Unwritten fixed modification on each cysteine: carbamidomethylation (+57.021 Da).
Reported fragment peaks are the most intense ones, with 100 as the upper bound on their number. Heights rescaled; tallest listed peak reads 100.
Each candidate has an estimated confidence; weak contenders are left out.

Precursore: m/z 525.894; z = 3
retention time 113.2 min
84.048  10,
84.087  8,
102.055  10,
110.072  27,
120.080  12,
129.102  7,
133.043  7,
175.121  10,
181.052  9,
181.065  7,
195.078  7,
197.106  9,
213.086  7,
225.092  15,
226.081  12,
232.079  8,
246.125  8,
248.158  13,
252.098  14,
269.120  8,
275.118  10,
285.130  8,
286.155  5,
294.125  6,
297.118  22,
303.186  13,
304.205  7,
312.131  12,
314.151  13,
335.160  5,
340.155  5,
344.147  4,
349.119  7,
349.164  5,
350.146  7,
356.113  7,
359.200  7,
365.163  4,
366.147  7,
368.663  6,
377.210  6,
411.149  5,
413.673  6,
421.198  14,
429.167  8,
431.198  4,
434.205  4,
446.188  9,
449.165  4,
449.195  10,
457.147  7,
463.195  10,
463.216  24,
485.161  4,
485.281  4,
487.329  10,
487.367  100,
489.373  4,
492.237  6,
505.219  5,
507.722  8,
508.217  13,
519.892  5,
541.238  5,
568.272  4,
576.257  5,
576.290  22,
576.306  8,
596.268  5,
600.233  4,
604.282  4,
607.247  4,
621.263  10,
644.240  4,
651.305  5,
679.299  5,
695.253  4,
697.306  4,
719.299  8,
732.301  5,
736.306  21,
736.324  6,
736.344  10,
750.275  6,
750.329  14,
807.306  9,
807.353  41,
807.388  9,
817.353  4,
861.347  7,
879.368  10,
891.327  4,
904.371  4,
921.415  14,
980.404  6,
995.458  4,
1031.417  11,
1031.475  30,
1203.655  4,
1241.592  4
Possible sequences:
#1 SSHHFTEEEDETK: secure
Modifications: none; Bond coverage: 9 of 12; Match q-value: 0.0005; Residues the ladder does not order: S1-H3, T12-K13
Annotated peaks: 248.158 y2 +TK, 377.210 y3 +E, 492.237 y4 +D, 621.263 y5 +E, 750.329 y6 +E, 879.368 y7 +E, 980.404 y8 +T, 312.131 b3 +SSH, 449.195 b4 +H, 225.092 b4²⁺, 596.268 b5 +F, 697.306 b6 +T, 349.164 b6²⁺, 413.673 b7²⁺ +E, 600.233 b10²⁺ +EED, 129.102 y1-H2O, 359.200 y3-H2O, 732.301 y6-H2O, 861.347 y7-H2O, 736.306 y12-NH3²⁺, 294.125 b3-H2O, 679.299 b6-H2O, 340.155 b6-H2O²⁺, 421.198 a4, 568.272 a5, 519.892 precursor-H2O³⁺, 102.055 imm. E, 110.072 imm. H, 120.080 imm. F
Probable second peptide in the scan: QNACLCQR/2 at m/z 525.24, with 175.121 y1, 314.151 b3, 463.216 y3, 576.290 y4, 736.324 y5, 807.353 y6, 921.415 y7

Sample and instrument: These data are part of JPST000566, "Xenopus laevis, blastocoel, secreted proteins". The sample was prepared from Xenopus laevis. The peptides come from proteins digested with trypsin.